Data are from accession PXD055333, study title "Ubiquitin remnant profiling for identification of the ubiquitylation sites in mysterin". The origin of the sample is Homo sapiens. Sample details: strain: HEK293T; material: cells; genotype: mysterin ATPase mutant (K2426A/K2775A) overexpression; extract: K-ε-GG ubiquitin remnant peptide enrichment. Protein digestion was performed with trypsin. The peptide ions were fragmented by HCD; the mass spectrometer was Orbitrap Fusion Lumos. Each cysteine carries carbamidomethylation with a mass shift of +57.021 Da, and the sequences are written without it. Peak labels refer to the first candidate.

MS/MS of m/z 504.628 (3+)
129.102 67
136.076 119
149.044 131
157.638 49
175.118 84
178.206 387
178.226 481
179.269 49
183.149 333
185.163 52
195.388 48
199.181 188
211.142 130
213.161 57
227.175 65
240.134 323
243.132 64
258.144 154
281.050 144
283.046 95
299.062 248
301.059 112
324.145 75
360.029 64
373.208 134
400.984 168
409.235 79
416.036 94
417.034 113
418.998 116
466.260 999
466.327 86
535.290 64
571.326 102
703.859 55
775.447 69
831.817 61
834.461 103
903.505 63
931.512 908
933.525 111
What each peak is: 175.118 = y1, 535.290 = y4, 834.461 = y6, 931.512 = y7, 466.260 = y7²⁺, 571.326 = y9²⁺, 258.144 = b3, 240.134 = b3-H2O
Interpretation: GSLLPIPGK[GG]NFVR
Certainty: 0.99
Modified residues: a diglycine remnant of ubiquitin on K9
Chemical formula: C69H114N20O18
Bond coverage: 6 of 12
Taxon: Homo sapiens